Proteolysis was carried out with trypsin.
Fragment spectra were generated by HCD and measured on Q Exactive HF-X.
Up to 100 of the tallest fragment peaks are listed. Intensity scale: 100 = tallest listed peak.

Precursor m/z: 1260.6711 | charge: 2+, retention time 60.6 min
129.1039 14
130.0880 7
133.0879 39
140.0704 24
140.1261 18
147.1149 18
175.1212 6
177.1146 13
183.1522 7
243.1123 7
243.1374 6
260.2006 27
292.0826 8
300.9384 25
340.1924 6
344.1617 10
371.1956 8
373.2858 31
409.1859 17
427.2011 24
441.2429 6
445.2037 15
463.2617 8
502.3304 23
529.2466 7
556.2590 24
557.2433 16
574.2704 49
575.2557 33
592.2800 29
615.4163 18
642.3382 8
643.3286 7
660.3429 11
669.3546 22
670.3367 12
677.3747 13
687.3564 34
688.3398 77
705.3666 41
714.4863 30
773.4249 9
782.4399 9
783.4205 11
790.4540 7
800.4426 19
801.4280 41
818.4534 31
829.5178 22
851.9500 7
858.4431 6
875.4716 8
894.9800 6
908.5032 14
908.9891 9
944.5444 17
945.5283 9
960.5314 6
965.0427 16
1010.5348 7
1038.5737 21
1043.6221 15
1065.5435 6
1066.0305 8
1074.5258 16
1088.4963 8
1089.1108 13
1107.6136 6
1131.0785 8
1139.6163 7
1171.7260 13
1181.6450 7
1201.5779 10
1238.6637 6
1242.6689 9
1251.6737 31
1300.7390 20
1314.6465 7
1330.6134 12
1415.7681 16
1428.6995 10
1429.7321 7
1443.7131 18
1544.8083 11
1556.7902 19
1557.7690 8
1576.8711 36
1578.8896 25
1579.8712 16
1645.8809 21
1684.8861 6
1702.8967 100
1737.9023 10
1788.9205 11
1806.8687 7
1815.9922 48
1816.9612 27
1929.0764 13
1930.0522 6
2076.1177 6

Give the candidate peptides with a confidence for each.
AGNTTFIIGTEDEKVDDVLEIIK (0.99)

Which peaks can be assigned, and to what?
147.1149	y1
260.2006	y2
373.2858	y3
502.3304	y4
615.4163	y5
714.4863	y6
829.5178	y7
944.5444	y8
1043.6221	y9
1300.7390	y11
1415.7681	y12
1544.8083	y13
1645.8809	y14
1702.8967	y15
851.9500	y15²⁺
1815.9922	y16
908.5032	y16²⁺
1929.0764	y17
965.0427	y17²⁺
2076.1177	y18
1038.5737	y18²⁺
1089.1108	y19²⁺
1139.6163	y20²⁺
243.1123	b3
344.1617	b4
592.2800	b6
705.3666	b7
818.4534	b8
875.4716	b9
1806.8687	b17
1074.5258	b20²⁺
1131.0785	b21²⁺
129.1039	y1-H2O
130.0880	y1-NH3
1684.8861	y15-H2O
427.2011	b5-H2O
574.2704	b6-H2O
575.2557	b6-NH3
687.3564	b7-H2O
688.3398	b7-NH3
800.4426	b8-H2O
801.4280	b8-NH3
858.4431	b9-NH3
1065.5435	b20-H2O²⁺
1066.0305	b20-NH3²⁺
677.3747	a7
790.4540	a8
1251.6737	prec-H2O²⁺
243.1374	int(LE)
463.2617	int(TTFI)

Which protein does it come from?
Signal transduction receptor, cyclic di-AMP binding (darA, A0A1D2KF89, Brochothrix thermosphacta), residues 39 to 61.

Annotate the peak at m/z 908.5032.
At m/z 908.5032: y16²⁺, corresponding to the last 16 residues (IGTEDEKVDDVLEIIK), charge 2+.